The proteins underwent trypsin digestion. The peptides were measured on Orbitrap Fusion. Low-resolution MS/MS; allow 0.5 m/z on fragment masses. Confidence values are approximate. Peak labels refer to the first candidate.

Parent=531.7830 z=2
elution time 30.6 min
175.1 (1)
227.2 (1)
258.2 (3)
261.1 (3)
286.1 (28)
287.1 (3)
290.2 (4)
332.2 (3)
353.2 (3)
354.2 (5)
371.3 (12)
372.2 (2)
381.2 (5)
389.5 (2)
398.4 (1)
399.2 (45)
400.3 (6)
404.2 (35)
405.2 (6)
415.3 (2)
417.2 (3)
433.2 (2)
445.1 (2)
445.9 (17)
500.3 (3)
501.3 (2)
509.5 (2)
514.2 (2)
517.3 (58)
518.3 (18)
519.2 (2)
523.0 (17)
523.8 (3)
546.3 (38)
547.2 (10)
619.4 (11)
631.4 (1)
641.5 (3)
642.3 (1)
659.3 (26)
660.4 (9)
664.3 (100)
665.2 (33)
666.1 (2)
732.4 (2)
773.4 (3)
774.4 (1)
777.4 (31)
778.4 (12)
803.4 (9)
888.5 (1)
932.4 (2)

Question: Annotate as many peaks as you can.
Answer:
175.1,y1 +R
290.2,y2 +D
404.2,y3 +N
517.3,y4 +I
664.3,y5 +F
777.4,y6 +L
445.9,y7(2+) +I
286.1,b3 +GDI
399.2,b4 +L
546.3,b5 +F
659.3,b6 +I
773.4,b7 +N
888.5,b8 +D
500.3,y4-NH3
381.2,b4-H2O
641.5,b6-H2O
258.2,a3
371.3,a4
523.0,precursor-H2O(2+)
400.3,b4 isotope
405.2,y3 isotope
518.3,y4 isotope
547.2,b5 isotope
642.3,b6-H2O isotope
660.4,b6 isotope
665.2,y5 isotope
774.4,b7 isotope
778.4,y6 isotope

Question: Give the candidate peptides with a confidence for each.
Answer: GDILFINDR, high

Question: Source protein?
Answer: Uncharacterized protein (B2M23_07925, A0A0U2MHS1), residues 30 to 38.